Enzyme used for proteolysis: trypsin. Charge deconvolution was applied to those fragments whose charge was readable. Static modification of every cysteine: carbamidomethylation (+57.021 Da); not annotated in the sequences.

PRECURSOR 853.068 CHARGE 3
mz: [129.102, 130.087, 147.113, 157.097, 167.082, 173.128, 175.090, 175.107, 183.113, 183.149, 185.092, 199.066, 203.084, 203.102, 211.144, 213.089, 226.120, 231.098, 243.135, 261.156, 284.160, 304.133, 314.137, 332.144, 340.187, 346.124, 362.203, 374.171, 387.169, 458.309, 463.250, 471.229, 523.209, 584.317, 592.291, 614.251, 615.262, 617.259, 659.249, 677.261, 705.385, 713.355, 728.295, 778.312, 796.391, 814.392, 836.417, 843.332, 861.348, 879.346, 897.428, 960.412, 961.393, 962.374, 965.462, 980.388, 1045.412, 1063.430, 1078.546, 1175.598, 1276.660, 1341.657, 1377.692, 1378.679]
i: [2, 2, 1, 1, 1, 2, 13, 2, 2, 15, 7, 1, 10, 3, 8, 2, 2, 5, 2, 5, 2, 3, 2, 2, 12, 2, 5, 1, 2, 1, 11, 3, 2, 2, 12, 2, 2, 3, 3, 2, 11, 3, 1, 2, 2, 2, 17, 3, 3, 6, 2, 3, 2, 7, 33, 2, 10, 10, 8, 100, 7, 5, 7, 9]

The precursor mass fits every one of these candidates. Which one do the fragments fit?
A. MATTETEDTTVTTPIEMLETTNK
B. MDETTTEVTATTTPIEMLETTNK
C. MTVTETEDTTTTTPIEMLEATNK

A, sequence MATTETEDTTVTTPIEMLETTNK.

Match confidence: secure
Identified fragments: {"1175.598": "y10", "965.462": "y8", "836.417": "y7", "183.149": "int. PI-CO", "175.090": "a2", "340.187": "int. PIE", "592.291": "y5", "463.250": "y4", "705.385": "y6", "1063.430": "b10-H2O", "203.084": "b2", "1078.546": "y9", "211.144": "int. PI", "185.092": "int. TT-H2O", "1377.692": "y12", "962.374": "b9-H2O", "1276.660": "y11", "879.346": "b8", "231.098": "int. TE", "261.156": "y2", "362.203": "y3", "203.102": "int. TT", "617.259": "b6-H2O", "713.355": "int. PIEMLE", "471.229": "int. PIEM", "304.133": "b3", "387.169": "b4-H2O", "175.107": "int. TT-CO", "314.137": "int. TTE-H2O", "980.388": "b9", "129.102": "y1-H2O", "213.089": "int. TE-H2O", "130.087": "y1-NH3", "243.135": "int. IE", "332.144": "int. TTE", "346.124": "int. TED", "147.113": "y1"}